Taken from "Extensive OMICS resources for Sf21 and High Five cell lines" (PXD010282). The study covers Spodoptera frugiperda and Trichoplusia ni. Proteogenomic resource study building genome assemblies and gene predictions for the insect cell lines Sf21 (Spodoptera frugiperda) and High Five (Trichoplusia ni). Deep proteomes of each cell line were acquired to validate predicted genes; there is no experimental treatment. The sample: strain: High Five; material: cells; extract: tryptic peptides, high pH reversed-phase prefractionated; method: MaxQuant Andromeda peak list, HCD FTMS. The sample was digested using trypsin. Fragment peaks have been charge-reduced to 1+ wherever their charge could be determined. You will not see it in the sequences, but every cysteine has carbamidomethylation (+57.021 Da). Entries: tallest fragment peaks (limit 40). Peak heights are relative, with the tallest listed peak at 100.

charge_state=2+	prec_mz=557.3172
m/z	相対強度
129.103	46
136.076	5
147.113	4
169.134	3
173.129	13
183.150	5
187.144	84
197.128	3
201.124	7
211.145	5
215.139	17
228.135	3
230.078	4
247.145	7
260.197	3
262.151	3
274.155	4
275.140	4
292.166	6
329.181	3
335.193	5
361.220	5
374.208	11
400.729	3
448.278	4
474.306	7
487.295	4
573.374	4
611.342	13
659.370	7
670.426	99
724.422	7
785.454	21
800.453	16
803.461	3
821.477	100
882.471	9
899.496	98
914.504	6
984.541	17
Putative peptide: TLNDPVIVSR (low); or TINDPVIVSR (low)
Observed mass: 1112.620 Da
Marked peaks (first sequence):
187.144	a2
197.128	b2-H2O
215.139	b2
228.135	internal LN
230.078	internal ND
262.151	y2
329.181	b3
361.220	y3
474.306	y4
573.374	y5
670.426	y6
785.454	y7
882.471	y8-NH3
899.496	y8